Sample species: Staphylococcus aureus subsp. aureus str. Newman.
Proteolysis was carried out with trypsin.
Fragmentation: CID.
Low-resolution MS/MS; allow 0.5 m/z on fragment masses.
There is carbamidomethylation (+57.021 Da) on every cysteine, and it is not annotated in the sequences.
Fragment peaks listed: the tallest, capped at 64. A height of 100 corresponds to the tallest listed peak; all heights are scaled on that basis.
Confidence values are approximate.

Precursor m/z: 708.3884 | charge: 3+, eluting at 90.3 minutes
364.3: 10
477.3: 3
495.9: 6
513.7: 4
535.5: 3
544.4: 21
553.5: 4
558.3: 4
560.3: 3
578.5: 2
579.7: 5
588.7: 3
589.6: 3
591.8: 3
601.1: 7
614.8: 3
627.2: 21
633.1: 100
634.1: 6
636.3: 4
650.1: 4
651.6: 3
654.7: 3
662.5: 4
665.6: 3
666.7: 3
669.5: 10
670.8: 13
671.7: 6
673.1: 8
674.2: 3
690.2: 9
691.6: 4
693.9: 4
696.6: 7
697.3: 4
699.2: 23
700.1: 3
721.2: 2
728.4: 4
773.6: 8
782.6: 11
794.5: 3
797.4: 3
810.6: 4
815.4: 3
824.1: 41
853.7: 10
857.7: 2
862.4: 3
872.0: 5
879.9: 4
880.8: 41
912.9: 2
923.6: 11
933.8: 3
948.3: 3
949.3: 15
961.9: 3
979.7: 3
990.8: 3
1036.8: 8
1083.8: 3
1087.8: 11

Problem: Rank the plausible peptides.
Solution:
1) ILHLTSEEIPHAIGVNVDR[Label:13C(6)15N(4)] [99%]

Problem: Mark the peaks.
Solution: 364.3 (b3), 495.9 (y9++), 544.4 (y10++), 578.5 (b5), 601.1 (y11++), 627.2 (b11-H2O++ or y17-H2O+++), 633.1 (y17+++), 669.5 (y6), 773.6 (y14++), 782.6 (y7), 794.5 (b7), 824.1 (y15++), 853.7 (y8), 880.8 (y16++), 923.6 (b8), 949.3 (y17++), 990.8 (y9), 1036.8 (b9), 1087.8 (y10)

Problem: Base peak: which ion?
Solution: What appears at m/z 633.1 is y17+++, namely the last 17 residues (HLTSEEIPHAIGVNVDR), charge 3+.

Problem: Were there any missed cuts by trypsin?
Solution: None.

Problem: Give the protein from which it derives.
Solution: GTPase Era (era, A6QHB0), residues 199 to 217.

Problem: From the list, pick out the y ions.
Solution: y6, y7, y8, y9, y10, y11, y14, y15, y16 and y17.